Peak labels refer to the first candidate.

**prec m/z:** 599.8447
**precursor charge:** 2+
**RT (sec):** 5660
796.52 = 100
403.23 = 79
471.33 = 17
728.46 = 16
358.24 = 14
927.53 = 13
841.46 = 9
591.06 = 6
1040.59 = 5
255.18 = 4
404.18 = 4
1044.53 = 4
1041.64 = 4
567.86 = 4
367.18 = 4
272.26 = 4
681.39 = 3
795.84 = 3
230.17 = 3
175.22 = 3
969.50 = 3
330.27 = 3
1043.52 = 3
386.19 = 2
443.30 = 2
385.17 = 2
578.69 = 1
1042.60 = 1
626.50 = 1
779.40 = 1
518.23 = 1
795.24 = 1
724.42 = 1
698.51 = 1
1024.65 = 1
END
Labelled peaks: 796.52 [b5]; 403.23 [y3]; 471.33 [b2]; 728.46 [y6]; 358.24 [b1]; 927.53 [b6]; 841.46 [y7]; 591.06 [precursor-H2O(2+)]; 255.18 [y2-NH3]; 404.18 [y3+i]; 272.26 [y2]; 681.39 [b4]; 175.22 [y1]; 330.27 [a1]; 386.19 [y3-NH3]; 443.30 [a2]; 385.17 [y3-H2O]; 1024.65 [b7]
Possible sequences: {"[+229.1629]-QLPLDMPR": 0.99}
Molecular formula: C50[13C]4H92N13[15N]O14S; Calculated monoisotopic mass: 1197.6743 Da; Intensity explained: 87%; Backbone bonds with an ion: 6 of 7; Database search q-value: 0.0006; Protein: C2H2-type zinc finger transcription factor (PAPYR_2400, A0ABQ8US40); Protein's organism: Paratrimastix pyriformis; Order not shown by the fragments: P3-L4

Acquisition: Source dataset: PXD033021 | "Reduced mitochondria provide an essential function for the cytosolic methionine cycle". The specimen is from Paratrimastix pyriformis. The sample: material: cells; tmt channels: differential centrifugation subcellular fractions (LOPIT). Proteins were subjected to digestion with trypsin. Instrument: Orbitrap Fusion; fragmentation: CID. Expect fragment mass errors of up to 0.5 m/z.